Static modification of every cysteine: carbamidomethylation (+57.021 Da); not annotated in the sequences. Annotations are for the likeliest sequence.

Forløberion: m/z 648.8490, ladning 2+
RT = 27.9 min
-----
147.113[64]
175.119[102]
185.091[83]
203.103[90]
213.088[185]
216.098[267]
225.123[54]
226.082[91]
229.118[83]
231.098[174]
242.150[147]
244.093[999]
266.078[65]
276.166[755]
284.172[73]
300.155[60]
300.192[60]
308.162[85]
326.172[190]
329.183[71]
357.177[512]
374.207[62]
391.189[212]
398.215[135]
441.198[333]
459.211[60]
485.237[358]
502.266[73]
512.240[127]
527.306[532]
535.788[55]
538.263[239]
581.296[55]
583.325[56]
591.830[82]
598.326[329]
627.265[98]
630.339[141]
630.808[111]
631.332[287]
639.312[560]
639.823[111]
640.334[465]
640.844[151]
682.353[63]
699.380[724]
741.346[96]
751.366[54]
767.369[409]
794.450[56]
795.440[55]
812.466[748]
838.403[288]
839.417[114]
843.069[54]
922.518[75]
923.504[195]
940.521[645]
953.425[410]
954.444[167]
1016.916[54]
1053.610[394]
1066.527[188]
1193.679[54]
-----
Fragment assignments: y1 (147.113) | y2 (284.172) | y3 (398.215) | y7 (812.466) | y8 (940.521) | y9 (1053.610) | y9^2+ (527.306) | y10^2+ (591.830) | b2 (244.093) | b3 (357.177) | b4 (485.237) | b5 (598.326) | y7-H2O (794.450) | y7-NH3 (795.440) | y8-H2O (922.518) | y8-NH3 (923.504) | b2-H2O (226.082) | b5-NH3 (581.296) | a2 (216.098) | a3 (329.183) | precursor-NH3^2+ (640.334) | internal LQ (242.150)
Proposed peptides:
- NELQITSLNHK | 99%
Modifications: none
Chemical formula: C55H93N17O19
Calculated monoisotopic mass: 1295.6834 Da
Mass error: +0.1 ppm

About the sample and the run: The sample: run type: standard. Spectra were acquired by HCD fragmentation. Sample: chemically synthesised peptides.